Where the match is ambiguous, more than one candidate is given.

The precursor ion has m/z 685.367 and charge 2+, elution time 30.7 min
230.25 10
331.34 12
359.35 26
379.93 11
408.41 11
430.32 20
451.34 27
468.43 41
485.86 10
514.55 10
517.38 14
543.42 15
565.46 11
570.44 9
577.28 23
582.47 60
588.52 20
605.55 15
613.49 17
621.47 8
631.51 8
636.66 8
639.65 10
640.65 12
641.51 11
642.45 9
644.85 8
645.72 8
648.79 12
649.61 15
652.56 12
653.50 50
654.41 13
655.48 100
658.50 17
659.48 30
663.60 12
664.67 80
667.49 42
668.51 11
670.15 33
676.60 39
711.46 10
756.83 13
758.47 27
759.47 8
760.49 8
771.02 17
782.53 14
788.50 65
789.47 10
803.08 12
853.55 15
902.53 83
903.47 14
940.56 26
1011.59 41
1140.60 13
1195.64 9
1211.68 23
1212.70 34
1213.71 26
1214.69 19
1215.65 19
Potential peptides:
* [TMT6plex]-EASAAENPPVR - 0.99
Calculated mass: 1368.7200 Da | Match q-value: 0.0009 | Protein: Laminin subunit alpha-1 (Lama1, P19137) | Position in protein: 2226-2236 | Protein's organism: Mus musculus | Neutral mass: 1368.719 Da | Stretches of unproven order: P8-V10
Labelled peaks:
230.25 10 unknown
331.34 12 a1
359.35 26 b1
379.93 11 unknown
408.41 11 unknown
430.32 20 b2
451.34 27 y4-NH3
468.43 41 y4
485.86 10 unknown
514.55 10 unknown
517.38 14 b3
543.42 15 unknown
565.46 11 unknown
570.44 9 b4-H2O
577.28 23 unknown
582.47 60 y5
588.52 20 b4
605.55 15 unknown
613.49 17 unknown
621.47 8 unknown
631.51 8 a5
636.66 8 unknown
639.65 10 unknown
640.65 12 unknown
641.51 11 unknown
642.45 9 unknown
644.85 8 unknown
645.72 8 unknown
648.79 12 unknown
649.61 15 unknown
652.56 12 unknown
653.50 50 unknown
654.41 13 unknown
655.48 100 unknown
658.50 17 unknown
659.48 30 b5
663.60 12 unknown
664.67 80 unknown
667.49 42 unknown
668.51 11 unknown
670.15 33 unknown
676.60 39 precursor-H2O(2+)
711.46 10 y6
756.83 13 unknown
758.47 27 unknown
759.47 8 unknown
760.49 8 unknown
771.02 17 unknown
782.53 14 y7
788.50 65 b6
789.47 10 b6 isotope
803.08 12 unknown
853.55 15 y8
902.53 83 b7
903.47 14 b7 isotope
940.56 26 y9
1011.59 41 y10
1140.60 13 unknown
1195.64 9 b10
1211.68 23 unknown
1212.70 34 unknown
1213.71 26 unknown
1214.69 19 unknown
1215.65 19 unknown

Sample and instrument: Derived from Mus musculus. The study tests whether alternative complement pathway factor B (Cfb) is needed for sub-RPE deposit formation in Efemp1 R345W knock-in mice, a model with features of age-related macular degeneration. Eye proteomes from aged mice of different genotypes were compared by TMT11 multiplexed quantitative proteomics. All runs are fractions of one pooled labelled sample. Protease for the digest: trypsin. Note that the data were acquired on Orbitrap Fusion Lumos with CID fragmentation. Fragment masses are of low resolution, good to about 0.5 m/z.